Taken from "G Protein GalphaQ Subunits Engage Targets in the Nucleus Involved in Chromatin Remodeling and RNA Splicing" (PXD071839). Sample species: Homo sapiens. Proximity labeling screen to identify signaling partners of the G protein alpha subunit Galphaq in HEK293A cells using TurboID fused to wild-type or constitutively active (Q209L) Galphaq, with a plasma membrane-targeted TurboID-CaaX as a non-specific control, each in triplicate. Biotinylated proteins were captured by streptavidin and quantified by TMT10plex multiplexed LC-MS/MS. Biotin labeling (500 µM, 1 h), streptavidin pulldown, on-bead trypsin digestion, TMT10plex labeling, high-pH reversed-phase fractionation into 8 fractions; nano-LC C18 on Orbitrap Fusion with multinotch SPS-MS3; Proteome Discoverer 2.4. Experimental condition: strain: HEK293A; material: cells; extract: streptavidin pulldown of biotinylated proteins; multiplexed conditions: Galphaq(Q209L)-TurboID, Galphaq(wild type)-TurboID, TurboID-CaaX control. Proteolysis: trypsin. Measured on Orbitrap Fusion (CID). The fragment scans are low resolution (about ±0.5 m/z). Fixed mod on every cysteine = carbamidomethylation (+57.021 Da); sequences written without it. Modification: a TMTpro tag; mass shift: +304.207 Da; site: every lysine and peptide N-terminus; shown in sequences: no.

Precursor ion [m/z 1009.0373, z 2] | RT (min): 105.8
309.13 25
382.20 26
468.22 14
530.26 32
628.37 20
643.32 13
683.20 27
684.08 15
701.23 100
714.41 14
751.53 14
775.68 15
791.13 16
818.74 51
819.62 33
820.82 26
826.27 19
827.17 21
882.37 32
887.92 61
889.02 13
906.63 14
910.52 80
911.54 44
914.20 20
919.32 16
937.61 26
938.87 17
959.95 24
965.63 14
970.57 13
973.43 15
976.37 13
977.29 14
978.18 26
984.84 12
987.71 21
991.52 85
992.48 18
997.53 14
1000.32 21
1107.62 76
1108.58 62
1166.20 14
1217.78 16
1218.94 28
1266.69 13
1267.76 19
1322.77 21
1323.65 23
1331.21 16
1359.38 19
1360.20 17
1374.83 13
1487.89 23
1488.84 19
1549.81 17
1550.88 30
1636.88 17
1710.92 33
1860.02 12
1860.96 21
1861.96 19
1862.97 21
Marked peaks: 530.26 (y4), 643.32 (y5 +I), 714.41 (y6 +A), 910.52 (y8 +PV), 1266.69 (y12), 1549.81 (y15 +GPE), 775.68 (y15++), 468.22 (b1 +Y), 751.53 (b4 +GPE), 937.61 (b6 +GE), 1107.62 (b8 +AV), 1374.83 (b11 +PVA), 1487.89 (b12 +I), 1000.32 (precursor-H2O++), 911.54 (y8 M+1), 1108.58 (b8 M+1), 1488.84 (b12 M+1)
Leading candidate: YGPEGEAVPVAIPEER [good]
Modifications: only the fixed ones
Monoisotopic mass: 2016.0489 Da
Error: +5.5 ppm
Bond coverage: 7 of 15
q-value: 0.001
Organism: Homo sapiens
Observed mass: 2016.060 Da